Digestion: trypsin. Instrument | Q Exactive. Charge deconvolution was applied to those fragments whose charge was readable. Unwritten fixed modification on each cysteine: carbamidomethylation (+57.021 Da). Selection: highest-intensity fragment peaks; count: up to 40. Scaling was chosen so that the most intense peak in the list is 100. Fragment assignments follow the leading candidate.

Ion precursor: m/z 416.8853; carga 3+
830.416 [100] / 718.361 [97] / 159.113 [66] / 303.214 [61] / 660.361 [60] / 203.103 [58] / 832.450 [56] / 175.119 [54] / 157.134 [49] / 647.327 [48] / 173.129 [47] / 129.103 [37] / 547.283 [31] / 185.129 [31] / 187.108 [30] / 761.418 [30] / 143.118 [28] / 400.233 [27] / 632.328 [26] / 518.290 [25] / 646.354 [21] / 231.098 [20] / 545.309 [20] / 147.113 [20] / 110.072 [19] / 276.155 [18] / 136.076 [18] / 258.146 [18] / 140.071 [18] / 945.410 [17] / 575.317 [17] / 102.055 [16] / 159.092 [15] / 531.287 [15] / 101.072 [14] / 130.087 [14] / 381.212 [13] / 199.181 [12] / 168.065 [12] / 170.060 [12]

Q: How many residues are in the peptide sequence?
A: It contains 11 residues.

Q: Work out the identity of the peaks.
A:
y1	175.12
y2	303.21
y4	547.28
y6	761.42
y6(2+)	381.21
y7	832.45
b2	231.10
y3-H2O	400.23
a2	203.10
internal SVA	258.15
imm(E)	102.06

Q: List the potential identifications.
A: TESVATIEDKR
Posterior probability: 0.99

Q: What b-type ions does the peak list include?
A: b2.